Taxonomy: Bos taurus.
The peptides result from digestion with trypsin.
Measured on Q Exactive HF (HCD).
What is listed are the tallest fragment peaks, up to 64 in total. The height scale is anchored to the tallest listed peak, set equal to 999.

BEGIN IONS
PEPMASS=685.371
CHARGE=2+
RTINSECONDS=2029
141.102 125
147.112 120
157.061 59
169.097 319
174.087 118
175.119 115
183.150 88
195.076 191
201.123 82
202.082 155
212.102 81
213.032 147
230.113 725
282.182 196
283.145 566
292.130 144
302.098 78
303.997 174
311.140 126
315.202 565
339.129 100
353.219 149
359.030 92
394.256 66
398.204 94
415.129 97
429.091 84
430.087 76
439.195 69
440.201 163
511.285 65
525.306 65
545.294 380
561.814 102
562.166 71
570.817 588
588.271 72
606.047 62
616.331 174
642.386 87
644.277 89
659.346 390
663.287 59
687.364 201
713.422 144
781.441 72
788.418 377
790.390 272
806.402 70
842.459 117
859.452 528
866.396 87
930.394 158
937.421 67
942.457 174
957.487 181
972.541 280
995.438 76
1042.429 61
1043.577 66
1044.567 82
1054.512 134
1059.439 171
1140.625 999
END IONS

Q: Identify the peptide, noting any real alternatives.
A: TQPALATAAPATEK (prob. 0.99)

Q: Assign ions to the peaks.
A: [(147.112, "y1 +K"), (545.294, "y5"), (616.331, "y6 +A"), (687.364, "y7 +A"), (788.418, "y8 +T"), (859.452, "y9 +A"), (972.541, "y10 +L"), (1043.577, "y11 +A"), (1140.625, "y12 +P"), (570.817, "y12^2"), (230.113, "b2 +TQ"), (398.204, "b4 +PA"), (511.285, "b5 +L"), (561.814, "y12-H2O^2"), (212.102, "b2-H2O"), (141.102, "internal-PA-CO"), (169.097, "internal-PA"), (282.182, "internal-PAL"), (353.219, "internal-PALA"), (525.306, "internal-PALATA")]

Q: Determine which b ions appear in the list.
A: b2, b4 and b5.

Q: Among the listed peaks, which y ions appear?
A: y1, y5, y6, y7, y8, y9, y10, y11 and y12.

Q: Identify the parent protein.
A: Methyl-CpG-binding protein 2 (MECP2, A0AAA9TXS8), residues 492 to 505.

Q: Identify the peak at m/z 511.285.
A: The ion b5 accounts for m/z 511.285: the first 5 residues (TQPAL), charge 1+.